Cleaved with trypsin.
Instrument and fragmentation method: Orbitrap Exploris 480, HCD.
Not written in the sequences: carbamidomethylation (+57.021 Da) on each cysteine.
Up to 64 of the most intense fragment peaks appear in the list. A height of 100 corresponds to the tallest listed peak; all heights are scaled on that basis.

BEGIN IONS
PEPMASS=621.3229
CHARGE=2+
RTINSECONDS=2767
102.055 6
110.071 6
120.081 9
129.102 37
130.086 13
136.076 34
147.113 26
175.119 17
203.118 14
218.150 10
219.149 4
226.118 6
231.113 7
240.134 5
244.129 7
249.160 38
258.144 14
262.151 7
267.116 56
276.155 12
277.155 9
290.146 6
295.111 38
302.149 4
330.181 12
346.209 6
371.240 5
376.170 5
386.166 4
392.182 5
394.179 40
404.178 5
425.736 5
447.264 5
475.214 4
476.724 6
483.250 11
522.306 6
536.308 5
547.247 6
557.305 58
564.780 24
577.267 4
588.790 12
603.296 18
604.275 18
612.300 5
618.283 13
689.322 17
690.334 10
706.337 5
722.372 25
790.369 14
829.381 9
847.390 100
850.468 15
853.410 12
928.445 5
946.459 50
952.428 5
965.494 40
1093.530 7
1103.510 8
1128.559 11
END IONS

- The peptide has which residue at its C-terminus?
  K, that is, lysine.

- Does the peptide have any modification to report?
  Nope.

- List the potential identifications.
  LYDKGEFIEK, 99%

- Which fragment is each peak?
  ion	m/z
y8	965.49
a2	249.16
y1-H2O	129.10
immonium Y	136.08
y1	147.11
y6	722.37
y9++	564.78
y7	850.47
y2-H2O	258.14
y1-NH3	130.09
y2	276.16
b7	853.41
y8++	483.25
y9	1128.56
b2	277.16
immonium F	120.08
immonium E	102.06
y7++	425.74
y4	536.31
b3	392.18
b6	706.34
Apparently also in the isolation window: M[Oxidation]FVGTAAQEDR/2 at m/z 620.78, with y1 175.12, y2 290.15, b2 295.11, b3 394.18, y4 547.25, y5 618.28, y6 689.32, y7 790.37, y8 847.39, y9 946.46, y10 1093.53